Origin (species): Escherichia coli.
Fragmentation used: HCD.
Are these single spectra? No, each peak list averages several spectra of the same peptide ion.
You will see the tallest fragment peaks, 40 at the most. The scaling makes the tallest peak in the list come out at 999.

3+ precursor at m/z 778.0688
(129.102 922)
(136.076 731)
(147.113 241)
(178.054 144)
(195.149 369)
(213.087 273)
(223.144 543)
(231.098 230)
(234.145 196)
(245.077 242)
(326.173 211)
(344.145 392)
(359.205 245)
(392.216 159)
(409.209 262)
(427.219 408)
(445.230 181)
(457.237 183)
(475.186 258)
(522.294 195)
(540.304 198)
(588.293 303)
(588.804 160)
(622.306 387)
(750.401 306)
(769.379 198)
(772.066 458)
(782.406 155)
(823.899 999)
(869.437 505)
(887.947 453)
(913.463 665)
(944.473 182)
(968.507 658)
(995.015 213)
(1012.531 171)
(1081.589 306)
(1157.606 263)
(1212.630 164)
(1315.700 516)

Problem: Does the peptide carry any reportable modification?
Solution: No modification to report.

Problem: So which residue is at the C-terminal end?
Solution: It is lysine (K).

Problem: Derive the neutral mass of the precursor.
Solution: (m/z − 1.00728) × 3 = 2331.185 Da.

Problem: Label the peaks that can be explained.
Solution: y1+ 147.113, y2+ 234.145, y4+ 392.216, y6+ 622.306, y7+ 750.401, y8+ 913.463, y8++ 457.237, y9+ 1012.531, y15++ 823.899, y16++ 887.947, y18++ 995.015, b2+ 231.098, b4+ 445.230, b11+ 1157.606, y1-H2O+ 129.102, b2-H2O+ 213.087, b3-H2O+ 326.173, b4-H2O+ 427.219, b5-H2O+ 540.304, precursor-H2O+++ 772.066, imm Y 136.076

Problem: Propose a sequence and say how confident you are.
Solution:
1) ETITLKPASTDYVYKTESASK | secure

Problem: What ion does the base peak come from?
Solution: That peak, m/z 823.899, is y15++: the last 15 residues (PASTDYVYKTESASK), charge 2+.

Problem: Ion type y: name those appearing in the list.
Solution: y1, y2, y4, y6, y7, y8, y9, y15, y16 and y18.

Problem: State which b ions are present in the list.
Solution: b2, b4 and b11.

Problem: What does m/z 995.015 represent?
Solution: mz=995.015; ion=y18++; description=the last 18 residues (TLKPASTDYVYKTESASK), charge 2+